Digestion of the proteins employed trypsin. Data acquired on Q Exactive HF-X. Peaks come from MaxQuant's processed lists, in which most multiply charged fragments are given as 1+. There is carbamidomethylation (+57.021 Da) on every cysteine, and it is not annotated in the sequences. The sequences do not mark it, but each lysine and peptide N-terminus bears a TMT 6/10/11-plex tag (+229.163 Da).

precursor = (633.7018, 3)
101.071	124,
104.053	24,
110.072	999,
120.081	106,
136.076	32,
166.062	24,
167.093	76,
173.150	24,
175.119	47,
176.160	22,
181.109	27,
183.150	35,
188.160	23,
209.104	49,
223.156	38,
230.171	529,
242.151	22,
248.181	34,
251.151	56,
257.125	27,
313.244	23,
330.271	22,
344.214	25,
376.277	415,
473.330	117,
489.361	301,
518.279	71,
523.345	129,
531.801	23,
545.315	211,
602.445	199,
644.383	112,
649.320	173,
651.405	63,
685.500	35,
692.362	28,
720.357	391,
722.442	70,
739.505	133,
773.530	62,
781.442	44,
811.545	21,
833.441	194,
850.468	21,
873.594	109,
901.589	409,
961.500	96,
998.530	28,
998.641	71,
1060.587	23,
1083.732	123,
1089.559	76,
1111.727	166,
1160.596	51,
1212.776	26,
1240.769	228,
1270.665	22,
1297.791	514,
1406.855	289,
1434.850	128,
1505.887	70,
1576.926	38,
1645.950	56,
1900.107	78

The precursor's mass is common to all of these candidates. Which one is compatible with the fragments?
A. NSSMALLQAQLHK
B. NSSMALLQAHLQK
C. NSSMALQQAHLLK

Result: C, NSSMALQQAHLLK. How many b and y ions does each candidate match? 6 for A, 6 for B and 12 for C.

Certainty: near certain, 99%
Fragment ions:
ion	m/z
immonium H	110.072
intact tag	230.171
y1	376.277
b5	720.357
y2	489.361
y3	602.445
b6	833.441
b4	649.320
y4	739.505
immonium Q	101.071
b7	961.500
b8	1089.559
b3	518.279
internal HL	251.151
b9	1160.596
internal AH	209.104
internal HL-CO	223.156
a5	692.362
internal AH-CO	181.109
internal QQ	257.125
b1	344.214
immonium M	104.053
internal LQ	242.151